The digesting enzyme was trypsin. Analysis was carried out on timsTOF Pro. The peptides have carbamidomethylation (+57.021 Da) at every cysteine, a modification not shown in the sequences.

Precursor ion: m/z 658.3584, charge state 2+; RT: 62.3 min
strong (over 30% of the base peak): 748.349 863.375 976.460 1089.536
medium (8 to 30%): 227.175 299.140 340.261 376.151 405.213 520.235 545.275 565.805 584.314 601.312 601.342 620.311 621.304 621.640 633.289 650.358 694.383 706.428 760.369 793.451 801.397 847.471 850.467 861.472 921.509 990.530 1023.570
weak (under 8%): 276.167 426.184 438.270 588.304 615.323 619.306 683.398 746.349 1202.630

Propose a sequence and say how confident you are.
ILIIDEVDETR, probability 99%

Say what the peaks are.
* 276.167 = y(2)
* 405.213 = y(3)
* 520.235 = y(4)
* 619.306 = y(5)
* 748.349 = y(6)
* 863.375 = y(7)
* 976.460 = y(8)
* 1089.536 = y(9)
* 545.275 = y(9)++
* 1202.630 = y(10)
* 227.175 = b(2)
* 340.261 = b(3)

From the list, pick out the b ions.
b2 and b3.

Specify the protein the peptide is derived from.
Phosphoribosyltransferase domain-containing protein (XAT740_LOCUS13345, A0A814H1U3, Adineta ricciae), residues 105 to 115 (other genes whose proteins hold it: 7).

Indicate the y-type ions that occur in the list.
y2, y3, y4, y5, y6, y7, y8, y9 and y10.

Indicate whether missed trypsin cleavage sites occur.
None present.